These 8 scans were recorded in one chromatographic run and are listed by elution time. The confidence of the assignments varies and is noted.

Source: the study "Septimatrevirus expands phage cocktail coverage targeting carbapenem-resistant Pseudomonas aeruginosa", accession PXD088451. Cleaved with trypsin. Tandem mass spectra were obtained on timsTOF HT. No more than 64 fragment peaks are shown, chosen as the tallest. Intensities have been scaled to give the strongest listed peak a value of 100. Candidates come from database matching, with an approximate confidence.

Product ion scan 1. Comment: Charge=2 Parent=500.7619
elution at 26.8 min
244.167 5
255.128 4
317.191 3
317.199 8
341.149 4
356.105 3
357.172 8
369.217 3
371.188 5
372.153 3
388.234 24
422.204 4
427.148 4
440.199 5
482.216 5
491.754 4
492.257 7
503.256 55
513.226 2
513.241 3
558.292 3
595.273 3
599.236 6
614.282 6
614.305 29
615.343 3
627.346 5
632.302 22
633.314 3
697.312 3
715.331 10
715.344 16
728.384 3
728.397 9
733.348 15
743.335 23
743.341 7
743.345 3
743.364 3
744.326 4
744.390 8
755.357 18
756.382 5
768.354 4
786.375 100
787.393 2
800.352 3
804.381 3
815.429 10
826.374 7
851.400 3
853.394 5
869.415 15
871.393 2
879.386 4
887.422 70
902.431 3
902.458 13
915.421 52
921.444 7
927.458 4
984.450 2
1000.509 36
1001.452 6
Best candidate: not identified
Observed mass: 999.509 Da

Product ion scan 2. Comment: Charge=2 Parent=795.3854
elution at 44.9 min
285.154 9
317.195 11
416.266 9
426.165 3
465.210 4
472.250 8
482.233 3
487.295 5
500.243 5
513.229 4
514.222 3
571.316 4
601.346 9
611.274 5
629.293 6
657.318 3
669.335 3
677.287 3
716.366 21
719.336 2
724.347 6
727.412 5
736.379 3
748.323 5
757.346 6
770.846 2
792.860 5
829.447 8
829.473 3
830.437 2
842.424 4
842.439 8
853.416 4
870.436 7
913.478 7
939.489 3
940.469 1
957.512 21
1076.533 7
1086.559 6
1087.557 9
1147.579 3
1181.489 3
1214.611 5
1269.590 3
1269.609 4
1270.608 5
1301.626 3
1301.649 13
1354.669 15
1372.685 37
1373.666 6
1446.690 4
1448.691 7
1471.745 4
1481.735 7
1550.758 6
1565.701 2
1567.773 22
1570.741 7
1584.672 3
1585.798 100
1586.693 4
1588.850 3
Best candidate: NQAEAYAN(+0.98)GVVPEAR
Confidence in the match: 0.85
Other candidates: none
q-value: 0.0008
Observed mass: 1588.756 Da
Residues whose order the peaks leave open: N1-E4, G9-V10, P12-R15
Annotation:
472.250 y4
571.316 y5
727.412 y7
842.439 y8
913.478 y9
1076.533 y10
1147.579 y11
514.222 b5
677.287 b6
748.323 b7
426.165 b4-NH3

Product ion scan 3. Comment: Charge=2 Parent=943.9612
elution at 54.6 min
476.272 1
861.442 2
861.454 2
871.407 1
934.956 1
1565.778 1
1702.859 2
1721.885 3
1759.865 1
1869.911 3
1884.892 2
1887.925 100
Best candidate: no reliable match
Observed mass: 1885.908 Da

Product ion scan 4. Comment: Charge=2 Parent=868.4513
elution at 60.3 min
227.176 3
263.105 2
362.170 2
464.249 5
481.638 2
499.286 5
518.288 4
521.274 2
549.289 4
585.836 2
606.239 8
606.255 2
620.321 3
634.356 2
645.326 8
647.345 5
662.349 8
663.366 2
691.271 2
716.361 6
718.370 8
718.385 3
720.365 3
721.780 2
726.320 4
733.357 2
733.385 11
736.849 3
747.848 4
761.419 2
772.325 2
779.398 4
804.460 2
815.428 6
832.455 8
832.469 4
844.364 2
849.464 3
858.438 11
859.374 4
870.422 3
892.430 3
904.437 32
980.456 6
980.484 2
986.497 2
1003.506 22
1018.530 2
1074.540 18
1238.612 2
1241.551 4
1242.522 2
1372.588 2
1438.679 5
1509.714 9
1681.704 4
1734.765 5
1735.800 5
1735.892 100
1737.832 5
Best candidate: LLASNYAVN(+0.98)AAEETLR
Confidence in the match: 0.95
Other candidates: none
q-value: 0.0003
Observed mass: 1734.888 Da
Residues whose order the peaks leave open: S4-N5, N9-A10, A11-E12, E13-R16
Annotation:
518.288 y4
718.370 y6
904.437 y8
1003.506 y9
1074.540 y10
1438.679 y13
1509.714 y14
227.176 b2
499.286 b5
662.349 b6
733.385 b7
832.455 b8
1018.530 b10
645.326 b6-NH3
716.361 b7-NH3
815.428 b8-NH3
634.356 a6
804.460 a8
1735.892 prec

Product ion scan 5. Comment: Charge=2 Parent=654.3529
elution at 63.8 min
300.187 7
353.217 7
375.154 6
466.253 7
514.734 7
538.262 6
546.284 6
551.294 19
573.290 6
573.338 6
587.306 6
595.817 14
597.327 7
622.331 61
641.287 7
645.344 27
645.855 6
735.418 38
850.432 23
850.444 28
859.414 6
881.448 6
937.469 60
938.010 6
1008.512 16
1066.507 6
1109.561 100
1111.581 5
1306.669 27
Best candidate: VVTASDIANYVR
Confidence in the match: 0.99
Other candidates: none
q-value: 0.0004
Protein match: Phage protein (A0A6M4B7G0)
Protein positions: 102-113
Observed mass: 1306.691 Da
Residues whose order the peaks leave open: N9-R12
Annotation:
551.294 y4
622.331 y5
735.418 y6
850.444 y7
937.469 y8
1008.512 y9
1109.561 y10
573.290 b6
546.284 y10-H2O++
595.817 y11-H2O++
353.217 b4-H2O
645.344 prec-H2O++
375.154 internal TASD

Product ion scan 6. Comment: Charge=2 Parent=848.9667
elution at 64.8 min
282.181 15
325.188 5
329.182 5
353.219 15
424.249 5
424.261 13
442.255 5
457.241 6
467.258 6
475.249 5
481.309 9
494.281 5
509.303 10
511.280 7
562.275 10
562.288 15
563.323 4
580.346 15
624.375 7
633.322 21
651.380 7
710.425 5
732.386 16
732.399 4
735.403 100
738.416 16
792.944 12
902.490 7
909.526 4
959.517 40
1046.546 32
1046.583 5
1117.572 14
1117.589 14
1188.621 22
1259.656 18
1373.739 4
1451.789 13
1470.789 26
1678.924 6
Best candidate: NLPLAAASGGLVASEQAK
Confidence in the match: 0.99
Other candidates: none
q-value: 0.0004
Observed mass: 1695.919 Da
Residues whose order the peaks leave open: N1-L2, G10-L11, E15-K18
Annotation:
475.249 y4
562.288 y5
633.322 y6
732.386 y7
902.490 y9
959.517 y10
1046.546 y11
1117.589 y12
1188.621 y13
1259.656 y14
735.403 y16++
325.188 b3
509.303 b5
580.346 b6
651.380 b7
738.416 b8
329.182 y3-NH3
457.241 y4-H2O
1451.789 y16-H2O
563.323 b6-NH3
1046.583 b12-H2O
282.181 internal PLA
353.219 internal PLAA

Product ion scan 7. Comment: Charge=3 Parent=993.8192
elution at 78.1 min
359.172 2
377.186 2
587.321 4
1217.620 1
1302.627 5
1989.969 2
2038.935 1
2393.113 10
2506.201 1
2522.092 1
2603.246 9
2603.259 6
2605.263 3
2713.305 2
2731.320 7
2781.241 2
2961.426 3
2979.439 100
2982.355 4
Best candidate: FTQPLPTGVEAYWTGDWK(+57.02)GGSATEPAR
Confidence in the match: 0.30
Other candidates: none
Observed mass: 2978.436 Da
Annotation:
2038.935 y18
2393.113 y22
2506.201 y23
2603.246 y24
2731.320 y25
377.186 b3
587.321 b5
2713.305 y25-H2O
359.172 b3-H2O
2979.439 prec

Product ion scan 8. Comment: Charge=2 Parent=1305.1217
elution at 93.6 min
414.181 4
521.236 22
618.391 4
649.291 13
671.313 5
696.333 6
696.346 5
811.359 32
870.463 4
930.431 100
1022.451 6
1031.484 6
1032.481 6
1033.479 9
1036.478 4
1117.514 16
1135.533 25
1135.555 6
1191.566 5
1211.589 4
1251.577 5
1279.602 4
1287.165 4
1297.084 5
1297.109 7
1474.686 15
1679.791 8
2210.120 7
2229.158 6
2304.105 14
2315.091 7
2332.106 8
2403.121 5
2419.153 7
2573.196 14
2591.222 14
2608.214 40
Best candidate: TYGFLNDPNLPAFQTPPSQGWSTA
Confidence in the match: 0.90
Other candidates: none
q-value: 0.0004
Protein match: Capsid and scaffold protein (A0A6M4B771)
Protein positions: 207-230
Observed mass: 2608.229 Da
Residues whose order the peaks leave open: T1-N6, P8-N9, P11-Q14, P16-S18, G20-W21, T23-A24
Annotation:
521.236 y5
649.291 y6
930.431 y9
1031.484 y10
1474.686 y14
696.333 b6
811.359 b7
1022.451 b9
1135.533 b10
1679.791 b15
2332.106 b21
2419.153 b22
1117.514 b10-H2O
2315.091 b21-NH3
2304.105 a21
1032.481 y10 M+1